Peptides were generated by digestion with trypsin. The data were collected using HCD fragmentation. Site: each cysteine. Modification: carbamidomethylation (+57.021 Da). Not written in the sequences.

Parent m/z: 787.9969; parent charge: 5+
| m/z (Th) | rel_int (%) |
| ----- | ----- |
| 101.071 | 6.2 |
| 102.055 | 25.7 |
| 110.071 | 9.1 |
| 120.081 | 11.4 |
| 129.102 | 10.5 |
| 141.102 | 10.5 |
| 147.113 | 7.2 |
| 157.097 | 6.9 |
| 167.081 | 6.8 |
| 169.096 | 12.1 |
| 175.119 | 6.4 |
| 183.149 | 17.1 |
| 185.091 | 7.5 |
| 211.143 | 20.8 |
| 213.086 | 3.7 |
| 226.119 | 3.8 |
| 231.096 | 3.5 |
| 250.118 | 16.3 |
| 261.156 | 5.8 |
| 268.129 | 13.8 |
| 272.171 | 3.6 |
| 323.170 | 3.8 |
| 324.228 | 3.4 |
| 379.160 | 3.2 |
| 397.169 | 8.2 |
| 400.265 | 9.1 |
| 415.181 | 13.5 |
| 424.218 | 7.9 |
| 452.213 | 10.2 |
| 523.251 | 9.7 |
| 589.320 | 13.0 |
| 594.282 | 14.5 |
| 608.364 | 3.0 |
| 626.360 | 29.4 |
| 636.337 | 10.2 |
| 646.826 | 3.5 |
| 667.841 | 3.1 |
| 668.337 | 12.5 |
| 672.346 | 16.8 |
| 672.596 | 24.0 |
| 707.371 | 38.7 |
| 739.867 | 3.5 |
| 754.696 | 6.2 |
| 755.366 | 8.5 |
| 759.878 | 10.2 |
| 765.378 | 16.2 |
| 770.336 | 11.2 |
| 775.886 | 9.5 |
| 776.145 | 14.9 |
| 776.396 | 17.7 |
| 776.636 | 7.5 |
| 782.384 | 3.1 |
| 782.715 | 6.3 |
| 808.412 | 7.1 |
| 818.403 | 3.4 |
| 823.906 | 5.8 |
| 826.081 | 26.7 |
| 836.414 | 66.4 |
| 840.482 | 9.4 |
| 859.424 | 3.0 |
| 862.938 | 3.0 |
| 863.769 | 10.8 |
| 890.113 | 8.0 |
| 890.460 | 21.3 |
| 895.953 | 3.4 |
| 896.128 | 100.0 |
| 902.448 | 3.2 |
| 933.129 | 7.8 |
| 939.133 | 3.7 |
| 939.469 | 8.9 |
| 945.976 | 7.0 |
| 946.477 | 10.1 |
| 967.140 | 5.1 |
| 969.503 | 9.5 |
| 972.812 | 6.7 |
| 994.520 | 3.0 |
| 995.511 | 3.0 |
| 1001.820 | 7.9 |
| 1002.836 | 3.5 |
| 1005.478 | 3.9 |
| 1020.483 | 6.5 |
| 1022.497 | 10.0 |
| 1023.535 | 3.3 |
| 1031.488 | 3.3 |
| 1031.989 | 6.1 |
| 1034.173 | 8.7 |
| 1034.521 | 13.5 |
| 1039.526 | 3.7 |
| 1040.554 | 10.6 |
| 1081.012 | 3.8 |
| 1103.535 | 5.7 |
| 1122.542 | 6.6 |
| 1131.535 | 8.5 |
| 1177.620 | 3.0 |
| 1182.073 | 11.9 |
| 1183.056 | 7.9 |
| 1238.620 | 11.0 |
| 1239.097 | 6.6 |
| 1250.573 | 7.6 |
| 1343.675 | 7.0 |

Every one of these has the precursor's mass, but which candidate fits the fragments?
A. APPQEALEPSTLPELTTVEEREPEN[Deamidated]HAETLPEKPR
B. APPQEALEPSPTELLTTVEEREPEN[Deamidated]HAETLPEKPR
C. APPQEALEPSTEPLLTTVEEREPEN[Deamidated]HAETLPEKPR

C fits best. Count of matched b and y ions: 28 for A, 28 for B and 32 for C.

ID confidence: 98%
Assignments:
175.119  y_1 +R
272.171  y_2 +P
400.265  y_3 +K
626.360  y_5 +PE
840.482  y_7 +TL
1040.554  y_9 +AE
1177.620  y_10 +H
589.320  y_10++
646.826  y_11++ +N[Deamidated]
759.878  y_13++ +PE
902.448  y_15++ +RE
1031.488  y_17++ +EE
1081.012  y_18++ +V
1131.535  y_19++ +T
754.696  y_19+++
1182.073  y_20++ +T
1238.620  y_21++ +L
826.081  y_21+++
863.769  y_22+++ +L
1343.675  y_23++ +P
896.128  y_23+++
939.133  y_24+++ +E
972.812  y_25+++ +T
1001.820  y_26+++ +S
1034.173  y_27+++ +P
169.096  b_2 +AP
523.251  b_5 +PQE
594.282  b_6 +A
707.371  b_7 +L
836.414  b_8 +E
1020.483  b_10 +PS
1250.573  b_12 +TE
608.364  y_5-H2O
1023.535  y_9-NH3
1022.497  y_17-H2O++
1122.542  y_19-H2O++
818.403  b_8-H2O
1103.535  b_11-H2O
141.102  a_2
808.412  a_8
157.097  internal PS-CO
167.081  internal PS-H2O
183.149  internal PL-CO
185.091  internal PS
211.143  internal PL
213.086  internal TE-H2O
226.119  internal PQ
231.096  internal TE
323.170  internal PPQ
324.228  internal PLL
415.181  internal EPST
452.213  internal PPQE
101.071  imm(Q)
102.055  imm(E)
110.071  imm(H)
939.469  y_24+++ isotope
1031.989  y_17++ isotope